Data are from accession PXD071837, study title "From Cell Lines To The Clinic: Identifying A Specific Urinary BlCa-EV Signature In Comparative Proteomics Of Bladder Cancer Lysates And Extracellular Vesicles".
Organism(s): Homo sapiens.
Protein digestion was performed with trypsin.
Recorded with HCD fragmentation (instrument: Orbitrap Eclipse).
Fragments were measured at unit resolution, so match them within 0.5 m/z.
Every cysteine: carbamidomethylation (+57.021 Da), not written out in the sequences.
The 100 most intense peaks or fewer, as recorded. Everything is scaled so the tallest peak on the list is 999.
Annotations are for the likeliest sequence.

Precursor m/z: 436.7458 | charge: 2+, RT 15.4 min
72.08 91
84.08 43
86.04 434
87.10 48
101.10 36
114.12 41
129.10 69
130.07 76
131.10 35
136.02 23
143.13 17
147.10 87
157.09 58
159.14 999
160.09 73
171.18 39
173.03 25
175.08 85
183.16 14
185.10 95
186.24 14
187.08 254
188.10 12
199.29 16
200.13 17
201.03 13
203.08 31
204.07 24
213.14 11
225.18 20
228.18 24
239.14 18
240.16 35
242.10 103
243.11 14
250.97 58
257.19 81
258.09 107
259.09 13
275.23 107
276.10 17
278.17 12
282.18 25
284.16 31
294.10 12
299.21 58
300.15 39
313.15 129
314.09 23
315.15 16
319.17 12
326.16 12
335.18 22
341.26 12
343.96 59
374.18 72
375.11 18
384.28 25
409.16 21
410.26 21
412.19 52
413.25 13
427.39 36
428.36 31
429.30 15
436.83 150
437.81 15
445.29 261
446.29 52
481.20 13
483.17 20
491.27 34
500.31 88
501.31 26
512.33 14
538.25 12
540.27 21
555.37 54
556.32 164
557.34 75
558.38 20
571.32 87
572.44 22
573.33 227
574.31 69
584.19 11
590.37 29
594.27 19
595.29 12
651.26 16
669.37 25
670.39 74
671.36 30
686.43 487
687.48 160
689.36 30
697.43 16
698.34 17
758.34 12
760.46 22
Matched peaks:
86.04	imm. L/I
129.10	y1-18
130.07	y1-17
147.10	y1
157.09	a2
185.10	b2
187.08	y2-17
282.18	b3-18
299.21	y3-18
374.18	y4
375.11	y4 isotope
410.26	b4-18
445.29	y5
446.29	y5 isotope
555.37	y6-18
556.32	b6 or y6-17
573.33	y6
574.31	y6 isotope
669.37	b7
670.39	y7-18
Best candidate: SPDKAGLGK
Confidence: 99%
Modifications: none | Formula: C37H65N11O13 | Mass error: +0.8 ppm | Backbone bonds with an ion: 6 of 8 | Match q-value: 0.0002 | Protein: Guanylyl cyclase-activating protein 3 (GUCA1C, O95843) | Species: Homo sapiens | Measured neutral mass: 871.477 Da | Residues whose order the peaks leave open: S1-P2, G6-L7